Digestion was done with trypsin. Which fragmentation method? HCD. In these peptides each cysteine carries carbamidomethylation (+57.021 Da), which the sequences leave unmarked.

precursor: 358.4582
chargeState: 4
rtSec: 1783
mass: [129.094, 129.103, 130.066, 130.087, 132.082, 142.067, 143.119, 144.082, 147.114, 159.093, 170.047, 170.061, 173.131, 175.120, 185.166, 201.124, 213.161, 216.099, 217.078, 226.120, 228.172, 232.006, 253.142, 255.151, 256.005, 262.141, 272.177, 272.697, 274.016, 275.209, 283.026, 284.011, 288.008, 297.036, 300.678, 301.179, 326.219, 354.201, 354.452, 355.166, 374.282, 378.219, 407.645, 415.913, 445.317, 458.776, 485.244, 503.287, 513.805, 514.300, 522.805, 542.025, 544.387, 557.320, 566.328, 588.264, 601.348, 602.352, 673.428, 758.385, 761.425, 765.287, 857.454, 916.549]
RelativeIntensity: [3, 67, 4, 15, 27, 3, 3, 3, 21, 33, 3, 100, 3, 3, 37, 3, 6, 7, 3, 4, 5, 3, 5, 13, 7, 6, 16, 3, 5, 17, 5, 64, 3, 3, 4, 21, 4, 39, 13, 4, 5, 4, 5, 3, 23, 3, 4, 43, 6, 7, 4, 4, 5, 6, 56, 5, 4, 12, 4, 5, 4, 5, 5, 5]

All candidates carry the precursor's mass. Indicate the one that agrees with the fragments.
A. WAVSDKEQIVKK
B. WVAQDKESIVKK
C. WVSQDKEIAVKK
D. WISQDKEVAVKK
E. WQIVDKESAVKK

D.

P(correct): 0.99
Annotation: y1-H2O = 129.103; y1-NH3 = 130.087; y1 = 147.114; immonium W = 159.093; a2 = 272.177; y5++ = 272.697; y2 = 275.209; p-NH3++++ = 354.201; p-NH3++++ isotope = 354.452; y3 = 374.282; y4 = 445.317; y8++ = 458.776; b8-NH3++ = 485.244; y9-H2O++ = 513.805; y9-NH3++ = 514.300; y9++ = 522.805; y5 = 544.387; y10-H2O++ = 557.320; y10++ = 566.328; y6 = 673.428; b6 = 758.385; y8 = 916.549